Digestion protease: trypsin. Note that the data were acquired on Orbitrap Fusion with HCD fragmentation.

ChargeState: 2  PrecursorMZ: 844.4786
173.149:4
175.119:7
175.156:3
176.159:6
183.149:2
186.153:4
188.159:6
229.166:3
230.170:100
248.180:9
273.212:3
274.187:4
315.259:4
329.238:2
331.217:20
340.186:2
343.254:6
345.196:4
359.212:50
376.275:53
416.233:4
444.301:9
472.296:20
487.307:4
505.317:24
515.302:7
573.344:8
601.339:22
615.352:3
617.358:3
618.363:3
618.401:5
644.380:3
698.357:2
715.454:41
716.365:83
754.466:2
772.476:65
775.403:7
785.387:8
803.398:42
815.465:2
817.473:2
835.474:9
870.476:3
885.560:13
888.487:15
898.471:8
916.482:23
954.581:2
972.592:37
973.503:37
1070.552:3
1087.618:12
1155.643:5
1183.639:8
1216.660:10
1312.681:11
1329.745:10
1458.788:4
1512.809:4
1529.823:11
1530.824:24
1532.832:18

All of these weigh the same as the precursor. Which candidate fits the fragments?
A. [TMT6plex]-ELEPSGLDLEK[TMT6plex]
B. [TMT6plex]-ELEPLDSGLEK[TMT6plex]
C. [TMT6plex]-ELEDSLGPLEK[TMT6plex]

Chosen: C ([TMT6plex]-ELEDSLGPLEK[TMT6plex]). b and y ions matched: 12 for A, 12 for B and 20 for C.

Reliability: high
Ion assignments:
376.275,y1
505.317,y2
618.401,y3
715.454,y4
772.476,y5
885.560,y6
972.592,y7
1087.618,y8
1216.660,y9
1329.745,y10
359.212,b1
472.296,b2
601.339,b3
716.365,b4
803.398,b5
916.482,b6
973.503,b7
1070.552,b8
1183.639,b9
1312.681,b10
487.307,y2-H2O
754.466,y5-H2O
954.581,y7-H2O
698.357,b4-H2O
785.387,b5-H2O
898.471,b6-H2O
331.217,a1
444.301,a2
573.344,a3
775.403,a5
888.487,a6
1155.643,a9
835.474,precursor-H2O(2+)
340.186,PLE internal
230.170,tag ion